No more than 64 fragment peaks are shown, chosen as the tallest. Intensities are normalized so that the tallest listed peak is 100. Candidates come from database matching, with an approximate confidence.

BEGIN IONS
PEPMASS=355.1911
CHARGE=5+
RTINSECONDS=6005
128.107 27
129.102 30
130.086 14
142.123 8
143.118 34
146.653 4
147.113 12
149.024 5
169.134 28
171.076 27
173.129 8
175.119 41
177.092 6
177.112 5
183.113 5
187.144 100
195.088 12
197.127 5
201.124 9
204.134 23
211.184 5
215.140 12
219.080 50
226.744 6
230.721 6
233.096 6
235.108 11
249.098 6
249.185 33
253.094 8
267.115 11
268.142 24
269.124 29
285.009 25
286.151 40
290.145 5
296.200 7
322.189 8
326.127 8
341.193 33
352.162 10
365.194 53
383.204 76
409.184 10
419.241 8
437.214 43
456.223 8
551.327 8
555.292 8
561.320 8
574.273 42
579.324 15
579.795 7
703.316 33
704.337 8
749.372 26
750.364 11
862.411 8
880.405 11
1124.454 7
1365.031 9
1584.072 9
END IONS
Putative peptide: ERPPVVTIMGHVDHGK (confidence 0.99)
PTMs: none
Molecular formula: C77H126N24O22S
Calculated monoisotopic mass: 1770.9199 Da
Bonds covered: 10 of 15
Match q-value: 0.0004
Source protein: Translation initiation factor IF-2 (infB, P55972)
Protein's organism: Helicobacter pylori
Annotated peaks:
| m/z | ion |
|---|---|
| 383.204 | b3 |
| 365.194 | b3-H2O |
| 286.151 | b2 |
| 341.193 | y3 |
| 129.102 | y1-H2O |
| 269.124 | b2-NH3 |
| 749.372 | y7 |
| 268.142 | b2-H2O |
| 204.134 | y2 |
| 579.324 | b5 |
| 130.086 | y1-NH3 |
| 147.113 | y1 |
| 880.405 | y8 |
| 352.162 | HVD internal |
| 409.184 | GHVD internal |
| 561.320 | b5-H2O |
| 555.292 | y5 |
| 862.411 | y8-H2O |
| 326.127 | MGH internal |
| 456.223 | y4 |
| 551.327 | a5 |

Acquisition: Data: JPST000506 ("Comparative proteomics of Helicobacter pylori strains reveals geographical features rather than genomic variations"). Conditions of this sample: organism: Helicobacter pylori. Digestion protease: trypsin.